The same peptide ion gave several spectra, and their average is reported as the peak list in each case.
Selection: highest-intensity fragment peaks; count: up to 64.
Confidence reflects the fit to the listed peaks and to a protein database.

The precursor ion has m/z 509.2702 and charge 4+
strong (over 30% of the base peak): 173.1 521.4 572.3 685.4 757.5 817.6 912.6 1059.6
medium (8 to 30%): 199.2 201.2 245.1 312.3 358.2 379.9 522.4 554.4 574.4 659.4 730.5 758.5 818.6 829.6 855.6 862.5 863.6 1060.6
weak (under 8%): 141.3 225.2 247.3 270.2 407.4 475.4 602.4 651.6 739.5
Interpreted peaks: 312.3 y2 | 572.3 y4 | 685.4 y5 | 855.6 y7 | 912.6 y8 | 1059.6 y9 | 651.6 y11++ | 757.5 y13++ | 521.4 b5 | 862.5 b8 | 554.4 y4-H2O | 739.5 y6-NH3 | 522.4 b5 isotope | 863.6 b8 isotope | 1060.6 y9 isotope
Hits:
1) RPPAVPDELFGVALEMHR [99%]
Calculated mass: 2033.0517 Da; Matched intensity: 64%

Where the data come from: The sample was sourced from Zea mays. Fragmentation method: HCD. Fragments were measured at unit resolution, so match them within 0.5 m/z.